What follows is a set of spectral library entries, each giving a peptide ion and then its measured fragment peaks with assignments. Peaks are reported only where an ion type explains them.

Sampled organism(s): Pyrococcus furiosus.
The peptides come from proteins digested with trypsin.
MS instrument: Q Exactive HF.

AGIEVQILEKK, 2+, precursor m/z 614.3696
130.086	63	y1-NH3
147.113	48	y1
242.150	79	b3
257.195	14	y2-H2O
275.207	63	y2
300.155	22	GIE internal
339.167	20	EVQ-H2O internal
341.216	16	VQI internal
357.177	22	EVQ internal
371.190	24	b4
386.242	17	y3-H2O
404.252	21	y3
452.249	18	b5-H2O
470.260	49	b5
484.785	10	y8-H2O(2+)
517.333	51	y4
630.415	37	y5
740.468	13	y6-H2O
741.451	22	y6-NH3
758.474	65	y6
857.544	83	y7
968.585	16	y8-H2O
986.589	100	y8
Certainty: near certain, 99%

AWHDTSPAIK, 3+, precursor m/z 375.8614
110.072	60	immonium H
129.102	72	y1-H2O
130.086	71	y1-NH3
147.113	100	y1
159.091	23	immonium W
214.647	64	y4(2+)
230.127	10	a2
242.186	6	y2-H2O
256.129	7	SPA internal
260.197	75	y2
282.182	32	PAI internal
331.234	49	y3
395.184	21	b3
428.286	86	y4
434.730	6	y8(2+)
439.171	10	WHD internal
515.319	7	y5
680.272	8	b6-H2O
698.292	6	b6
Certainty: near certain, 99%